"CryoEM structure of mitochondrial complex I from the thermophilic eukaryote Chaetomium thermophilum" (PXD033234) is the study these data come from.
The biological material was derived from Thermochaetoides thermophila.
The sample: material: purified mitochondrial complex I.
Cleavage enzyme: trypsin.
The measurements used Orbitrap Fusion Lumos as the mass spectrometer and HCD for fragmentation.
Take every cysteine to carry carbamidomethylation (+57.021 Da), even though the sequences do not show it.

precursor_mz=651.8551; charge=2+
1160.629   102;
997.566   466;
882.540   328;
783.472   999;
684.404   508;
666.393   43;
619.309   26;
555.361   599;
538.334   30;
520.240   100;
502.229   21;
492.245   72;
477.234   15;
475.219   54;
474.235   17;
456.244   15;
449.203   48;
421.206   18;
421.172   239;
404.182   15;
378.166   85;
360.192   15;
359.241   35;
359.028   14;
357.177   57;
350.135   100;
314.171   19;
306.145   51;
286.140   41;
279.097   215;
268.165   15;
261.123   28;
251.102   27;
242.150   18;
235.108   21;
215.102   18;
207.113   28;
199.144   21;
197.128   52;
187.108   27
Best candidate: AAYDVVEPVALR (high)
Modified residues: none | Formula: C59H95N15O18 | Theoretical neutral mass: 1301.6980 Da | Precursor mass error: -1.8 ppm | Explained intensity: 94% | Bonds covered: 7 of 11 | Measured neutral mass: 1301.696 Da
Peaks accounted for:
int. DV-CO 187.108
int. PV 197.128
int. VV 199.144
int. AY-CO 207.113
int. DV 215.102
int. AY 235.108
int. YD-CO 251.102
int. PVA 268.165
int. YD 279.097
b3 306.145
int. DVV 314.171
int. AYD 350.135
y3 359.241
int. YDV 378.166
b4 421.172
int. AYDV 449.203
int. YDVV 477.234
a5 492.245
b5-H2O 502.229
b5 520.240
y5-NH3 538.334
y5 555.361
b6 619.309
y6-H2O 666.393
y6 684.404
y7 783.472
y8 882.540
y9 997.566
y10 1160.629